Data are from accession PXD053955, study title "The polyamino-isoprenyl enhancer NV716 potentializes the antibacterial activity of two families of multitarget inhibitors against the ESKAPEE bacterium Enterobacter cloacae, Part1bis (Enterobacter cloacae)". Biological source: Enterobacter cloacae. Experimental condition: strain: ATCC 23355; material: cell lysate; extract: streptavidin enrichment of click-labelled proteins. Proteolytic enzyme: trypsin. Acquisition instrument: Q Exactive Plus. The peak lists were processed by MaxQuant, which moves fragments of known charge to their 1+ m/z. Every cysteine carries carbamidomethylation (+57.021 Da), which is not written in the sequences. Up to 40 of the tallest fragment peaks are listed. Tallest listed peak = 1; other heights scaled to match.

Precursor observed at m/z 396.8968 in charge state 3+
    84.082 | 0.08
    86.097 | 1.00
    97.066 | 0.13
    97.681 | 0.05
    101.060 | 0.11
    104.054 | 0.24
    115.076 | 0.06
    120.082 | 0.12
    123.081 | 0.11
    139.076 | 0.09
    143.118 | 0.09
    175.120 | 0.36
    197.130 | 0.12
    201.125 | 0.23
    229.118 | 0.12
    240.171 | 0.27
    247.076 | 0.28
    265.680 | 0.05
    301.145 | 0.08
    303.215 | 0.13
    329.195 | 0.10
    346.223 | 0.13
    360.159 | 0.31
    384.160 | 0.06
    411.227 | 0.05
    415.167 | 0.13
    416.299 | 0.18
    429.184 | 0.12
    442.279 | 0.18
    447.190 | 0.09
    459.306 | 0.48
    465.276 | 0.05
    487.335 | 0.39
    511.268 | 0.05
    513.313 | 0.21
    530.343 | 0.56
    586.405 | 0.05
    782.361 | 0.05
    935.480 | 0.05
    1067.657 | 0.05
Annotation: y1 +R 175.120; y2 +K(carb) 346.223; y3 +L 459.306; y4 +A 530.343; b2 +MD 247.076; b3 +I 360.159; y2-NH3 329.195; y3-NH3 442.279; y4-NH3 513.313; int IS 201.125; int DI 229.118; immonium L/I 86.097; immonium M 104.054
Match: MDIISVALK(carb)R
Confidence: 0.90
Elemental formula: C51H93N15O15S; Calculated monoisotopic mass: 1187.6696 Da; Precursor mass error: -0.9 ppm; Bond coverage: 6 of 9; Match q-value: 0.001; Neutral mass: 1187.669 Da; Order not shown by the fragments: M1-D2, I4-V6